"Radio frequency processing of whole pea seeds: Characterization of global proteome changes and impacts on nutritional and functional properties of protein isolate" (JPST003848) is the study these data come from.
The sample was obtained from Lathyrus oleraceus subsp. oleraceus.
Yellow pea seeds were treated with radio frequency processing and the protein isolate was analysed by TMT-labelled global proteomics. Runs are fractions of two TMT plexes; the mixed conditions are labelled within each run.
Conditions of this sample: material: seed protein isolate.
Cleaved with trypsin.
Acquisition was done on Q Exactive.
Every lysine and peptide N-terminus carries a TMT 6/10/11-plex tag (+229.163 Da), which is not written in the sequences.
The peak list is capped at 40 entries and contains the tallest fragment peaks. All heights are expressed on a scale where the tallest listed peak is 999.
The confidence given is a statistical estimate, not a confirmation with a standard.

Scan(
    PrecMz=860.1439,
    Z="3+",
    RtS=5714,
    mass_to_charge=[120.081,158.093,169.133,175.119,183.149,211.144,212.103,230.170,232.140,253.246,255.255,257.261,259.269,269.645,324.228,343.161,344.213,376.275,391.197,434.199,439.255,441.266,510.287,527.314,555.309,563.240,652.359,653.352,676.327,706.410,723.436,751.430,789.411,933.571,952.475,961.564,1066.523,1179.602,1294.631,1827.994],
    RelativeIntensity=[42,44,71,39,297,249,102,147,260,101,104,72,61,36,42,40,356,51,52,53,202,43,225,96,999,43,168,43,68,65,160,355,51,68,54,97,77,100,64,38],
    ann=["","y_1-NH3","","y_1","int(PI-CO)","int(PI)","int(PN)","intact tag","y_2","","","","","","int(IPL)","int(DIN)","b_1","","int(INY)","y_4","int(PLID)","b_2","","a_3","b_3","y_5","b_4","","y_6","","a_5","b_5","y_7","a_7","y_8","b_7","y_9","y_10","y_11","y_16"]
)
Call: NPNPVPIPLIDINYLIESDGR
Conf.: confident
Modifications: only the fixed ones
Explained intensity: 83%
Backbone bonds with an ion: 16 of 20
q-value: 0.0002
Source protein: Water stress and hypersensitive response domain-containing protein (KIW84_020624, A0A9D4Y7M1)
Protein positions: 84-104
Protein's organism: Pisum sativum
Order not shown by the fragments: P6-I7, P8-I10, S18-D19